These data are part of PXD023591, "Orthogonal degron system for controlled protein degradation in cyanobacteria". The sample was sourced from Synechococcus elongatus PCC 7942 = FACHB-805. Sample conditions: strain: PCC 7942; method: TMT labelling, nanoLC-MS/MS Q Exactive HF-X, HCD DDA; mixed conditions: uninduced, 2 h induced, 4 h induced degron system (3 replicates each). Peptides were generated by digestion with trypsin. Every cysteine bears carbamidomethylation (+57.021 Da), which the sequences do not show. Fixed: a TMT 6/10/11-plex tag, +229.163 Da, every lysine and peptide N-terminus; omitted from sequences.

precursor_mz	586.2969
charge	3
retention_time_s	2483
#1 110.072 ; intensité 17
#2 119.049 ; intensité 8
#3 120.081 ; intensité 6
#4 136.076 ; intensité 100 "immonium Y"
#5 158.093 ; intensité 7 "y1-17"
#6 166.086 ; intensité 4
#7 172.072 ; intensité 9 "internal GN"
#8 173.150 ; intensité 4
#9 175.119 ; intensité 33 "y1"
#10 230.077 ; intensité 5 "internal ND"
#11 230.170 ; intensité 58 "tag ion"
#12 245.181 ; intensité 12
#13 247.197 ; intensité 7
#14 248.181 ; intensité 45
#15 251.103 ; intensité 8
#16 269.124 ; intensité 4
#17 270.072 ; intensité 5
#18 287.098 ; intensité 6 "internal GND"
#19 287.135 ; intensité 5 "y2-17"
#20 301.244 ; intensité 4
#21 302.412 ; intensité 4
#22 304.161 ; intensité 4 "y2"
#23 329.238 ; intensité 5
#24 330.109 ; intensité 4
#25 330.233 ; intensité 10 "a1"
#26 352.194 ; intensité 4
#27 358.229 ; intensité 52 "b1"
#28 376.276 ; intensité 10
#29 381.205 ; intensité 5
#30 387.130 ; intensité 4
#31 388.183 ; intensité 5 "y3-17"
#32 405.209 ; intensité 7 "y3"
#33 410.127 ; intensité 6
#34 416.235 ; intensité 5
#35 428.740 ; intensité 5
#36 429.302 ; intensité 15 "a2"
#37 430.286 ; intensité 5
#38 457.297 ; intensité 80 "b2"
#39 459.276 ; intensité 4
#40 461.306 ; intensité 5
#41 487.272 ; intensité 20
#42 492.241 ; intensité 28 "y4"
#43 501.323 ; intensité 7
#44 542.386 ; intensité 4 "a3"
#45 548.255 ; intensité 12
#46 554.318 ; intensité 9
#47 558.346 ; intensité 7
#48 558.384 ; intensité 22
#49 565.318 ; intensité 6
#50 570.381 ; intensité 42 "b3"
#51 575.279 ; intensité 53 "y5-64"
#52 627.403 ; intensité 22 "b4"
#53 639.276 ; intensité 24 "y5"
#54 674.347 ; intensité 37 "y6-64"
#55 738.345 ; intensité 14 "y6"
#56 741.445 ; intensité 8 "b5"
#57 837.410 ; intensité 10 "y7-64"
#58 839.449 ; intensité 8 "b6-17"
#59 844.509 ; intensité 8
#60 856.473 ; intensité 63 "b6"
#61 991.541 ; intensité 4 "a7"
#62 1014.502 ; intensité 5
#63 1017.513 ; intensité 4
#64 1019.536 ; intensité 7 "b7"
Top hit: QVLGNDYVM[Oxidation]STER
Assignment confidence: 99%
Also possible: none
Theoretical neutral mass: 1755.8664 Da; Intensity explained: 71%; Bonds covered: 12 of 12; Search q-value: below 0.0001; Protein: Phycobilisome rod linker polypeptide (Synpcc7942_1049, Q31PE0); Residues: 42-54; Observed mass: 1755.869 Da; Residues the ladder does not order: none